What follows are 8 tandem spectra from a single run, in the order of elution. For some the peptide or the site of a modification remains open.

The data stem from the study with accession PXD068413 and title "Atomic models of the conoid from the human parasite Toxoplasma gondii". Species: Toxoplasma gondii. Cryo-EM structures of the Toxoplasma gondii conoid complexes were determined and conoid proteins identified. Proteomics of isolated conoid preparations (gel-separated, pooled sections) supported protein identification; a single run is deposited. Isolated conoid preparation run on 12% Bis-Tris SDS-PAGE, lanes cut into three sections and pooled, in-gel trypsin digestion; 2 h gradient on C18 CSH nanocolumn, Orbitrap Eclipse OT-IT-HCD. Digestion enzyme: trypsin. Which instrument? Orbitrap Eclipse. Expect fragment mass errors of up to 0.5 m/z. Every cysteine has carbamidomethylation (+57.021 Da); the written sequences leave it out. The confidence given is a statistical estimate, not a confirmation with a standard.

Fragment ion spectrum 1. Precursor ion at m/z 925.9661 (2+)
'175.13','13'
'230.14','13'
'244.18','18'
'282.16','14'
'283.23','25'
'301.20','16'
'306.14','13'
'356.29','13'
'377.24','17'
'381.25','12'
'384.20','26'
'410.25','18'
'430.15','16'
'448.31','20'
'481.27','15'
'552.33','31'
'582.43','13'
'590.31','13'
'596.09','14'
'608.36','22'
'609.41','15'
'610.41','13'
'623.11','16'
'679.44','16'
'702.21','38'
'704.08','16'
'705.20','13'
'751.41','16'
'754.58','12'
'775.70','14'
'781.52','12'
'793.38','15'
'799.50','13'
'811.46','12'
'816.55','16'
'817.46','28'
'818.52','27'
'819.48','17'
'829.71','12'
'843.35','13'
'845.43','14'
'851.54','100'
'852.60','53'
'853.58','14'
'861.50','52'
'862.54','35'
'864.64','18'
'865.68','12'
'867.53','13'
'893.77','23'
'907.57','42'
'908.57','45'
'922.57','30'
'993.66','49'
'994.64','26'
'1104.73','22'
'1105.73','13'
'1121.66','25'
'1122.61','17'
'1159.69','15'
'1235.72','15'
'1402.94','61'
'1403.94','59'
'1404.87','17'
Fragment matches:
- y2, 244.18
- y3, 381.25
- y6, 610.41
- y8, 754.58
- y9, 851.54
- y10, 922.57
- y11, 993.66
- y12, 1121.66
- y15, 1402.94
- y15 2+, 702.21
- y16 2+, 775.70
- b3, 230.14
- b4, 301.20
- b5, 448.31
- y7-H2O, 679.44
- y12-H2O 2+, 552.33
- b4-H2O, 283.23
- y9 13C, 852.60
- y11 13C, 994.64
- y12 13C, 1122.61
- y15 13C, 1403.94
Likeliest peptide: AASAM[Oxidation]PALQAAPGSAASHPK as its M+1 isotope
Assignment confidence: 0.99

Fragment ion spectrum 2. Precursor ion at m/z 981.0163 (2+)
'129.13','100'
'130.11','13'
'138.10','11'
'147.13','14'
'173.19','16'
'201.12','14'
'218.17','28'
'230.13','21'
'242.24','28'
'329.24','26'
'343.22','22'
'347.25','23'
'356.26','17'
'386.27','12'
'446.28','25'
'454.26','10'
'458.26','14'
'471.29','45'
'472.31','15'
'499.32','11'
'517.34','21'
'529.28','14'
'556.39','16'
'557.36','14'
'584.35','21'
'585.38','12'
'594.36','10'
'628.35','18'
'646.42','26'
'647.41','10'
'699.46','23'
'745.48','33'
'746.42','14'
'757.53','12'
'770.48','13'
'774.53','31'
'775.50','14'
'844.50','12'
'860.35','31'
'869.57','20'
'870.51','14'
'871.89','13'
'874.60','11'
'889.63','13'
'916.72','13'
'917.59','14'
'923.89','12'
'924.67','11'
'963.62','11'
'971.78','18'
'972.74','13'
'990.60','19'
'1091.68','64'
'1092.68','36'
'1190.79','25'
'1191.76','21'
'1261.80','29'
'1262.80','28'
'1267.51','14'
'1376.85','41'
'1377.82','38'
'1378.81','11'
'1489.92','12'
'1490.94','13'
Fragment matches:
- y1, 147.13
- y2, 218.17
- y3, 347.25
- y4, 446.28
- y5, 517.34
- y6, 646.42
- y7, 774.53
- y8, 889.63
- y9, 990.60
- y10, 1091.68
- y11, 1190.79
- y12, 1261.80
- y13, 1376.85
- y14, 1489.92
- y14 2+, 745.48
- y16 2+, 860.35
- b2, 242.24
- b3, 356.26
- b4, 471.29
- b5, 584.35
- b6, 699.46
- b7, 770.48
- b8, 869.57
- y1-H2O, 129.13
- y2-NH3, 201.12
- y3-H2O, 329.24
- y7-NH3, 757.53
- b4-NH3, 454.26
- a5, 556.39
- precursor-H2O 2+, 971.78
- b4 13C, 472.31
- y6 13C, 647.41
- y7 13C, 775.50
- b8 13C, 870.51
- y10 13C, 1092.68
- y11 13C, 1191.76
- y12 13C, 1262.80
- y13 13C, 1377.82
- y14 13C, 1490.94
Likeliest peptide: LKNDIDAVTTDKEAVEAK as its M+1 isotope
Assignment confidence: 0.99

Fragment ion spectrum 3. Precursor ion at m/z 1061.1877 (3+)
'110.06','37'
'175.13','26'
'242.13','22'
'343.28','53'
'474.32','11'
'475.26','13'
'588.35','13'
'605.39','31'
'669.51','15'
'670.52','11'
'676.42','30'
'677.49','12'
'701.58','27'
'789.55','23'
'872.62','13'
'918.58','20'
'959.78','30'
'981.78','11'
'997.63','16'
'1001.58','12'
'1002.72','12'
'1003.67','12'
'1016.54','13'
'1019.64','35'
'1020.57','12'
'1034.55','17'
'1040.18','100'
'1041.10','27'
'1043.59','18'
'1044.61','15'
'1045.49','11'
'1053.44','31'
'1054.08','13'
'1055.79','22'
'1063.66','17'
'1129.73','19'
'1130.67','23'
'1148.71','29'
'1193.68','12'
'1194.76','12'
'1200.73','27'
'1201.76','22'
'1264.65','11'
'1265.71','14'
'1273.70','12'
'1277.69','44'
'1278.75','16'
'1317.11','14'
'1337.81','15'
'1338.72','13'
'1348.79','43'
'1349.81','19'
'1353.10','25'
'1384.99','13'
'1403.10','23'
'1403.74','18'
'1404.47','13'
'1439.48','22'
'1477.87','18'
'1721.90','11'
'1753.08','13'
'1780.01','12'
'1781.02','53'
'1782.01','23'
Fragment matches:
- y1, 175.13
- y10, 1193.68
- y11, 1264.65
- y12 2+, 701.58
- y25 2+, 1348.79
- b3, 242.13
- b19, 1780.01
- b12-H2O, 1063.66
- b17-H2O 2+, 789.55
- immonium H, 110.06
Likeliest peptide: AAVATASGAQRPAEANEALHAQEQSQSLM[Oxidation]AR as its M+1 isotope
Assignment confidence: 0.30
Alternatives: other, 0.70

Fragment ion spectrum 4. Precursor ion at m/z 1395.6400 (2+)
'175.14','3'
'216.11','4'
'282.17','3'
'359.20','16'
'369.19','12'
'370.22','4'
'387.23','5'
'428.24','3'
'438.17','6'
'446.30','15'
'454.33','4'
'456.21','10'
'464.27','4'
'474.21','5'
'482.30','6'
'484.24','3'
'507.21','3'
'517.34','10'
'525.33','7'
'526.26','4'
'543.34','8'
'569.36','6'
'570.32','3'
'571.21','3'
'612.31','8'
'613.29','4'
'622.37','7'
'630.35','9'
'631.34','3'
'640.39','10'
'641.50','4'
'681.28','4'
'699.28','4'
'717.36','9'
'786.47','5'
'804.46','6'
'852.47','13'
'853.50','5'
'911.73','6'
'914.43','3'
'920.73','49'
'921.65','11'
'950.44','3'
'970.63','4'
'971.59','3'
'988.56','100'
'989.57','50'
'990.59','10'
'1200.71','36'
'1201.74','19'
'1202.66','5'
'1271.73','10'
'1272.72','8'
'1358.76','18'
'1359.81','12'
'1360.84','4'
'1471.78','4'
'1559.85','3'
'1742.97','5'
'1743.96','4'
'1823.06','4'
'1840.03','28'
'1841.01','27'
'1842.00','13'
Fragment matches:
- y1, 175.14
- y4, 446.30
- y5, 517.34
- y10, 988.56
- y12, 1200.71
- y13, 1271.73
- y14, 1358.76
- y15, 1471.78
- y18, 1742.97
- y19, 1840.03
- y19 2+, 920.73
- b3, 387.23
- b4, 474.21
- b9, 950.44
- y4-H2O, 428.24
- y6-H2O, 612.31
- y8-H2O, 786.47
- y10-H2O, 970.63
- y19-NH3, 1823.06
- b3-H2O, 369.19
- b4-H2O, 456.21
- b5-H2O, 543.34
- y3 or a3, 359.20
- y6 or b6-H2O, 630.35
- y7 or b7-H2O, 717.36
- y10 13C, 989.57
- y12 13C, 1201.74
- y13 13C, 1272.72
- y14 13C, 1359.81
- y18 13C, 1743.96
- y19 13C, 1841.01
Likeliest peptide: EEQSSSSSQPPSSLSAPDPSSSLASPSR as its M+1 isotope
Assignment confidence: 0.99

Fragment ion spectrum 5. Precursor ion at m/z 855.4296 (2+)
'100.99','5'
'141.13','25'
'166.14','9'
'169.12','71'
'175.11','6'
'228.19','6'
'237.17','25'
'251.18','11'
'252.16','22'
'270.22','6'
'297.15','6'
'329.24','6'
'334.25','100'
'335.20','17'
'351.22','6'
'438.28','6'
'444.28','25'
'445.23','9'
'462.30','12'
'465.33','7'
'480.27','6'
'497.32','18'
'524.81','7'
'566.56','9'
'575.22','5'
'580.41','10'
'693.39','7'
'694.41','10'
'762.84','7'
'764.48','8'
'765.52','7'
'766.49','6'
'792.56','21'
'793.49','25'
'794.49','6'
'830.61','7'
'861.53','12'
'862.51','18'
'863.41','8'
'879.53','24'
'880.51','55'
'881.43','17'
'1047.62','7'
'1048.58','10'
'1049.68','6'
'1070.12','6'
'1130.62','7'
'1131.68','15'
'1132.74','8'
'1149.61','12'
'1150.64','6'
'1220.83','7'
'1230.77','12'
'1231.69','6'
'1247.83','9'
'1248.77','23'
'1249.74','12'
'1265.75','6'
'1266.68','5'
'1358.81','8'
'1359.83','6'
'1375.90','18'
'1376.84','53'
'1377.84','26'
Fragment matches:
- y1, 166.14
- y2, 237.17
- y3, 334.25
- y4, 462.30
- y8, 830.61
- y11, 1130.62
- b2, 251.18
- b4, 465.33
- b5, 580.41
- b6, 694.41
- b7, 793.49
- b8, 880.51
- b10, 1048.58
- b10 2+, 524.81
- b11, 1149.61
- b12, 1248.77
- b13, 1376.84
- y4-H2O, 444.28
- b8-H2O, 862.51
- b11-H2O, 1131.68
- b12-H2O, 1230.77
- b13-H2O, 1358.81
- b7 13C, 794.49
- b8 13C, 881.43
- b10 13C, 1049.68
- b11 13C, 1150.64
- b12 13C, 1249.74
- b13 13C, 1377.84
Likeliest peptide: HLVDN[Deamidated]NVSPATVQPAF
Assignment confidence: 0.90

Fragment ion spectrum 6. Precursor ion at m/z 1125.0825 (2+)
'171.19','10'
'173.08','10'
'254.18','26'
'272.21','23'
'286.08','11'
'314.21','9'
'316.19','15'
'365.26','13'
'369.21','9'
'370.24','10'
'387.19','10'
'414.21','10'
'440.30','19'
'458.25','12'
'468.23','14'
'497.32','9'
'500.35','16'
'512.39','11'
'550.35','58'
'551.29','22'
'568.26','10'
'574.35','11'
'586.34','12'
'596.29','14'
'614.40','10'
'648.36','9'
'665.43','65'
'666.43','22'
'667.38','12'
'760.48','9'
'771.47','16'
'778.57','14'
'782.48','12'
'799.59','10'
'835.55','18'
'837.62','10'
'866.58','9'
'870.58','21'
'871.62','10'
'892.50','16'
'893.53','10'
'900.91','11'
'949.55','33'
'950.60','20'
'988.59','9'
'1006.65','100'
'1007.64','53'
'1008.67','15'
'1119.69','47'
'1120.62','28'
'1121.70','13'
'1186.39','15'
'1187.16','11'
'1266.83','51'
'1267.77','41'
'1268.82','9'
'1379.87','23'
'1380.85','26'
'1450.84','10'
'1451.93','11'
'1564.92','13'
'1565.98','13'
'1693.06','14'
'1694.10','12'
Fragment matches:
- y3, 365.26
- y5, 550.35
- y6, 665.43
- y7, 778.57
- y8, 835.55
- y9, 892.50
- y10, 949.55
- y11, 1006.65
- y12, 1119.69
- y13, 1266.83
- y14, 1379.87
- y15, 1450.84
- y16, 1564.92
- y18, 1693.06
- b2, 171.19
- b3, 272.21
- b7, 614.40
- b9, 799.59
- b10, 870.58
- y6-NH3, 648.36
- y7-H2O, 760.48
- y11-H2O, 988.59
- b3-H2O, 254.18
- b9-NH3, 782.48
- a7, 586.34
- a9, 771.47
- y5 13C, 551.29
- y6 13C, 666.43
- b10 13C, 871.62
- y9 13C, 893.53
- y10 13C, 950.60
- y11 13C, 1007.64
- y12 13C, 1120.62
- y13 13C, 1267.77
- y15 13C, 1451.93
- y16 13C, 1565.98
- y18 13C, 1694.10
Likeliest peptide: VATVDAGANALFIGGGGLN[Deamidated]GQFAK
Assignment confidence: 0.90
Alternatives: VATVDAGANALFIGGGGLNGQ[Deamidated]FAK, 0.05

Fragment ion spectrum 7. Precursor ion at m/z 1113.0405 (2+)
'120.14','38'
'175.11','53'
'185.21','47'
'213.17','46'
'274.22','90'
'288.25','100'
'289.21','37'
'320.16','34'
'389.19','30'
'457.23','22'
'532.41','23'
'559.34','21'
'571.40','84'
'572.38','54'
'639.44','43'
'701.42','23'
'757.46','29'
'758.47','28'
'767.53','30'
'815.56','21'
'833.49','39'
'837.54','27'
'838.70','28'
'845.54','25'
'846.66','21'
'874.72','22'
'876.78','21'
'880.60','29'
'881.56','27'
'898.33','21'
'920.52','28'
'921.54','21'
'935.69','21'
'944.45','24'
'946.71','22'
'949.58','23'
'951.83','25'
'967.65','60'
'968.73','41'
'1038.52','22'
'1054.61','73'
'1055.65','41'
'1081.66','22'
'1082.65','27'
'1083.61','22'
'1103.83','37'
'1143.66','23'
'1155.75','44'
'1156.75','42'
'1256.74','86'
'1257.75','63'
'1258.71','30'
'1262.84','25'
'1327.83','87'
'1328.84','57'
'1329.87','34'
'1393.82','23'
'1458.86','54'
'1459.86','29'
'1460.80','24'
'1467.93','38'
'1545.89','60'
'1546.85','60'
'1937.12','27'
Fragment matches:
- y1, 175.11
- y2, 274.22
- y3, 389.19
- y5, 639.44
- y6, 767.53
- y7, 880.60
- y8, 967.65
- y9, 1054.61
- y10, 1155.75
- y11, 1256.74
- y12, 1327.83
- y13, 1458.86
- y14, 1545.89
- b2, 213.17
- b5, 532.41
- y8-H2O, 949.58
- a2, 185.21
- precursor-H2O 2+, 1103.83
- immonium F, 120.14
- y8 13C, 968.73
- y9 13C, 1055.65
- y12 13C, 1328.84
- y13 13C, 1459.86
- y14 13C, 1546.85
Likeliest peptide: LVFN[Deamidated]GFSMATTSSLQSYDVR as its M+1 isotope
Assignment confidence: 0.75
Alternatives: LVFNGFSMATTSSLQSYDVR as its M+2 isotope, 0.15

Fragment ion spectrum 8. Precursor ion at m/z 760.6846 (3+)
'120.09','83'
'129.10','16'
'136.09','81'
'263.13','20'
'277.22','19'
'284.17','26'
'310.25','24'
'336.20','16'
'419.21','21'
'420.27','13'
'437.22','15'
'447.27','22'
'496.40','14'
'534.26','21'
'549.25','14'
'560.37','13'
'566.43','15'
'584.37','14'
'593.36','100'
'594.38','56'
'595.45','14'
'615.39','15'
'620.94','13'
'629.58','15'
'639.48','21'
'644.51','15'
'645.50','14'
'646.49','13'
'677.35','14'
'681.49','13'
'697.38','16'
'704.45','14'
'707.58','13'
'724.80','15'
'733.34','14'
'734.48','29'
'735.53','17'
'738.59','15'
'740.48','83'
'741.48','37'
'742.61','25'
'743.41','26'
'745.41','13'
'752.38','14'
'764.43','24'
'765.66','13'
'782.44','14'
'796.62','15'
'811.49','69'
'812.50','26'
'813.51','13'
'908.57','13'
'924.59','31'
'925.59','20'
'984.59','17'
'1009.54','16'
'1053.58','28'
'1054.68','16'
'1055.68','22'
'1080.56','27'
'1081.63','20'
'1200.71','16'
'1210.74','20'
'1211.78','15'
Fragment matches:
- y2, 310.25
- y4, 496.40
- y5, 593.36
- y6, 740.48
- y7, 811.49
- y8, 924.59
- y9, 1053.58
- y10, 1200.71
- b3, 336.20
- b4, 437.22
- b7, 782.44
- b9, 1009.54
- b10, 1080.56
- b4-H2O, 419.21
- b5-H2O, 534.26
- b7-H2O, 764.43
- immonium F, 120.09
- immonium Y, 136.09
- y6 13C, 741.48
- y7 13C, 812.50
- y8 13C, 925.59
- b10 13C, 1081.63
Likeliest peptide: N[Deamidated]GYTDTEINAFEIAFPADYK
Assignment confidence: 0.95